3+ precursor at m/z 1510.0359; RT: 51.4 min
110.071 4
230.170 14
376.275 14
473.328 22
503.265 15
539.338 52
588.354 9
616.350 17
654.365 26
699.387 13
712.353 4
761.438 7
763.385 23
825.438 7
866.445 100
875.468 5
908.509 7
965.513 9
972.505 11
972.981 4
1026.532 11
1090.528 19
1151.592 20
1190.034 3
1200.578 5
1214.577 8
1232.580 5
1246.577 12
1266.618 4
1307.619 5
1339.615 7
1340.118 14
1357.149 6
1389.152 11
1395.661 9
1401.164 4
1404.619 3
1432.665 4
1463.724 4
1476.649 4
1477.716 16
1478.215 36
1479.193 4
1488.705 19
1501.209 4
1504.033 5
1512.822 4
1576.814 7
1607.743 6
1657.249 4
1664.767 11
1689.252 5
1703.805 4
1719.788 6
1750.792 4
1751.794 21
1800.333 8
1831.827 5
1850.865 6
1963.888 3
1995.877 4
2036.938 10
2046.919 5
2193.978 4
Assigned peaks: Imm-H (110.071), intact tag (230.170), y1 (376.275), b3 (503.265), y2 (539.338), a4 (588.354), b4 (616.350), y3 (654.365), b5-64 (699.387), b5 (763.385), y5 (866.445), y6 (965.513), b16^2 (972.981), b8-64 (1026.532), b8 (1090.528), y7 (1151.592), b20^2 (1190.034), b21^2 (1246.577), y8 (1266.618), b22^2 (1339.615), b22^2 iso1 (1340.118), b23^2 (1389.152), y9 (1395.661), y22^2 (1404.619), b24^2 (1432.665), b11 (1463.724), y24^2 (1476.649), precursor-64^3 (1488.705), precursor-18^3 (1504.033), b12-64 (1512.822), b12 (1576.814), y11 (1607.743), y12 (1664.767), b29^2 (1689.252), y28^2 (1719.788), y13 (1751.794), b31^2 (1831.827), y14 (1850.865), y15 (2036.938)
Sequence: [TMT6plex]-GSEIM[Oxidation]PTEPYLLGSHSGC[Carbamidomethyl]C[Carbamidomethyl]GIWVSGPDEDWVPDDYK[TMT6plex] (firm, 99%)
Modified residues: a TMT 6/10/11-plex tag on the N-terminus, oxidation on M5, carbamidomethylation on C18, carbamidomethylation on C19 and a TMT 6/10/11-plex tag on K36 | Formula: C194[13C]8H297N45[15N]2O65S3 | Error: +2.4 ppm | Cleavages seen: 22 of 35 | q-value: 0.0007 | Protein match: Adenylyl-sulfate reductase subunit alpha (DQK91_00230, A0A6P1ZPA3) | Precursor neutral mass: 4527.086 Da | Residues the ladder does not order: G1-E3, P6-E8, P9-L11, G13-S14, H15-S16, G17-G20, P26-D27, P32-D33

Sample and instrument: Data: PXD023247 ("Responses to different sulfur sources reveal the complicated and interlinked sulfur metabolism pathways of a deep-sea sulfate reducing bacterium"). Organism: Oceanidesulfovibrio marinus. Sample details: run type: fraction series; strain: CS1; material: cells. The digestion used trypsin. The peptide ions were fragmented by HCD; the mass spectrometer was Q Exactive Plus.